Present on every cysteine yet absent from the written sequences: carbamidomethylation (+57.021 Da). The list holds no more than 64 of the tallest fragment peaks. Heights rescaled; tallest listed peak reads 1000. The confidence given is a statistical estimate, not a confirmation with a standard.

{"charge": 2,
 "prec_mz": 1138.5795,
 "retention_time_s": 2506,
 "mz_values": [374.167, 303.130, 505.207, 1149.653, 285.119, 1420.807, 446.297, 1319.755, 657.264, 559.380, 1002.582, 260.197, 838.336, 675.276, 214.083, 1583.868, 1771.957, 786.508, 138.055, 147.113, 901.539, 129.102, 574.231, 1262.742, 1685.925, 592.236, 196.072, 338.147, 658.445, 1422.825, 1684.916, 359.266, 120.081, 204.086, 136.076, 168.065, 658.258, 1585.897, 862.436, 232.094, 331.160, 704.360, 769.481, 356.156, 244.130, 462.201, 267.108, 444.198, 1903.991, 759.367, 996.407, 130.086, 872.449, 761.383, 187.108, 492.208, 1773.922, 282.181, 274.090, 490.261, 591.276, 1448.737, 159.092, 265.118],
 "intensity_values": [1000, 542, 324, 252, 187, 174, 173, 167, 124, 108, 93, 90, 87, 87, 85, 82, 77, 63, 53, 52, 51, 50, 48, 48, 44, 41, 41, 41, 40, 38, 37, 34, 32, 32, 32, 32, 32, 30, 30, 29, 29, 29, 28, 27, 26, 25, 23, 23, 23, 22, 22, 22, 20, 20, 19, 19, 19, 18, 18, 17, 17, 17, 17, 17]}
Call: (+43.01)-STAAMSTYTGIFTDQVLSVLK
P(correct): 90%
PTMs: carbamylation on the N-terminus
Precursor mass error: +1.7 ppm
Matched intensity: 85%
Ion assignments: 147.113 (y(1)); 260.197 (y(2)); 359.266 (y(3)); 446.297 (y(4)); 559.380 (y(5)); 658.445 (y(6)); 786.508 (y(7)); 901.539 (y(8)); 1002.582 (y(9)); 1149.653 (y(10)); 1262.742 (y(11)); 1319.755 (y(12)); 1420.807 (y(13)); 1583.868 (y(14)); 1684.916 (y(15)); 1771.957 (y(16)); 232.094 (b(2)); 303.130 (b(3)); 374.167 (b(4)); 505.207 (b(5)); 592.236 (b(6)); 129.102 (y(1)-H2O); 130.086 (y(1)-NH3); 769.481 (y(7)-NH3); 214.083 (b(2)-H2O); 285.119 (b(3)-H2O); 356.156 (b(4)-H2O); 574.231 (b(6)-H2O); 675.276 (b(7)-H2O); 838.336 (b(8)-H2O); 996.407 (b(10)-H2O); 187.108 (int. SV); 244.130 (int. TAA); 265.118 (int. TY); 492.208 (int. FTDQ); 120.081 (immonium F); 136.076 (immonium Y); 1685.925 (y(15) isotope)

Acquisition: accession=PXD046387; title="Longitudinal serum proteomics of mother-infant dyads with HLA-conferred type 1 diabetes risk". Organism of origin: Homo sapiens. The proteins had been digested by trypsin. The instrument in this experiment was Q Exactive HF; ions were fragmented by HCD.